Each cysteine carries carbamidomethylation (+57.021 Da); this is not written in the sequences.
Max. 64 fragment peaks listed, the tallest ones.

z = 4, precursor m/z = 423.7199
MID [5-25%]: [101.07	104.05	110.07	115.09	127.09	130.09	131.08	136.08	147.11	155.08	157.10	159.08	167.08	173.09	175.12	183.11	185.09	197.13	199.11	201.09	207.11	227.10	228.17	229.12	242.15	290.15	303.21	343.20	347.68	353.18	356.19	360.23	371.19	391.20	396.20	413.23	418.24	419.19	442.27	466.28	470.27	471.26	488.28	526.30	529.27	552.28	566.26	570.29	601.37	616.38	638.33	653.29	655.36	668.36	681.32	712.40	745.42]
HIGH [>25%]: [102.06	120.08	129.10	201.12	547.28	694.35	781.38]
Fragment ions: imm. E (102.06), imm. F (120.08), y1-H2O (129.10), y1-NH3 (130.09), y1 (147.11), a2 (201.12), b2 (229.12), y2 (303.21), y5++ (347.68), y6++ (391.20), y3 (418.24), int KAEI (442.27), y4-H2O (529.27), y4 (547.28), y5 (694.35), y6 (781.38)
Best match: VEGPSKAEISFEDRK (confidence 99%)
Formula: C73H118N20O26
Calculated mass: 1690.8526 Da
Mass error: -1.3 ppm
Explained intensity: 49%
Backbone bonds with an ion: 7 of 14

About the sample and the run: The analysed material came from Homo sapiens. Sample details: material: peripheral blood mononuclear cells; treatment: inflammatory stimulation plus dexamethasone; extract: nuclear proteins; method: Q Exactive LC-MS/MS. The fragments were produced by HCD.